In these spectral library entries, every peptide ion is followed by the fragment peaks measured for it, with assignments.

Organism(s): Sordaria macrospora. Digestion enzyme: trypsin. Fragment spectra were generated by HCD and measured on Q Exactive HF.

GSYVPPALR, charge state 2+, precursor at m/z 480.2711
70.07	235	imm. P
72.08	134	imm. V
74.06	15	?
84.05	16	?
84.08	89	?
86.10	142	imm. L/I
90.87	12	?
110.07	98	?
114.24	10	?
118.03	85	?
120.08	53	?
129.10	62	?
130.09	20	?
136.08	999	imm. Y
136.09	18	?
143.12	12	?
144.08	79	?
147.11	23	?
155.08	14	?
169.10	19	int PA
169.13	16	int VP-CO
171.09	21	?
173.13	108	?
175.12	102	y1
189.11	199	?
197.13	14	int VP
200.14	16	?
201.12	15	?
204.13	17	?
217.33	11	?
223.11	11	?
224.05	22	?
233.13	13	?
235.15	81	?
238.12	12	?
238.66	12	?
255.15	12	?
259.70	10	?
260.14	15	?
277.18	26	y5^2
280.13	54	a3
290.11	337	b3-H2O
305.10	23	?
308.09	16	?
308.12	131	b3
329.89	12	?
359.24	12	y3
360.19	14	int YVP
361.19	25	?
379.24	15	?
390.17	15	?
397.25	18	?
456.29	102	y4
493.31	20	?
536.32	59	y5-NH3
553.35	714	y5
652.41	58	y6
672.40	49	?
743.44	59	?
759.32	21	?
771.40	12	?
818.95	13	?
821.45	18	?
842.51	18	?
Assignment confidence: very strong